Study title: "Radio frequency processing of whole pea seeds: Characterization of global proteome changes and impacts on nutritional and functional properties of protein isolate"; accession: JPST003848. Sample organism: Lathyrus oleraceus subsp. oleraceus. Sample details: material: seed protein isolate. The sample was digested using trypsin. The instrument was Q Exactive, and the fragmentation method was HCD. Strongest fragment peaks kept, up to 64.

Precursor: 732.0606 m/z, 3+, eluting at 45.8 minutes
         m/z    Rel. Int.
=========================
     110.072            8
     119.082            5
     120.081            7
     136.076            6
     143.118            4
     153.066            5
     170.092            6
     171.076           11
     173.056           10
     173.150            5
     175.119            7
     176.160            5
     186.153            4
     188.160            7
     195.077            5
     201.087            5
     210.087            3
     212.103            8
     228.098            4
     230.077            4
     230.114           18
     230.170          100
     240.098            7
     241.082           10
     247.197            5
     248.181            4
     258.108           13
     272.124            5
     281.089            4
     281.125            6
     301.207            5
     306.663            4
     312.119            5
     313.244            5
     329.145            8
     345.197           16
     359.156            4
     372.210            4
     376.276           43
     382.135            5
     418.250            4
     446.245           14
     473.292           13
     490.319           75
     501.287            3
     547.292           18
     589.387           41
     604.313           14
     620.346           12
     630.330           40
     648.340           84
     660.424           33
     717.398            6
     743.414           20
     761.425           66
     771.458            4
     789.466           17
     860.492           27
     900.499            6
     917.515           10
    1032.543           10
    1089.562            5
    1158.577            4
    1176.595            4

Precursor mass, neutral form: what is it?
Taking the proton mass 1.00728 off the m/z and then multiplying by 3 gives 2193.160 Da.

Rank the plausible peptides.
[+229.1629]-DTTTIVGDGSTQEAVNK[+229.1629]
Confidence: 0.99

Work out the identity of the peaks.
GD internal (173.06), EA internal (201.09), TQ-H2O internal (212.10), GDG internal (230.08), TQ internal (230.11), tag ion (230.17), QE-H2O internal (240.10), QE internal (258.11), VGD internal (272.12), QEA internal (329.15), b1 (345.20), TQE internal (359.16), y1 (376.28), a2 (418.25), b2 (446.25), y2-NH3 (473.29), y2 (490.32), b3 (547.29), y3 (589.39), a4 (620.35), b4-H2O (630.33), b4 (648.34), y4 (660.42), b5-H2O (743.41), b5 (761.43), y5-H2O (771.46), y5 (789.47), b6 (860.49), y6-NH3 (900.50), b7 (917.52), b8 (1032.54), b9 (1089.56), b10-H2O (1158.58), b10 (1176.60)

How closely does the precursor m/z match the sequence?
Error +3.2 ppm vs. calculated m/z 732.0583.

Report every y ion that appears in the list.
y1, y2, y3, y4 and y5.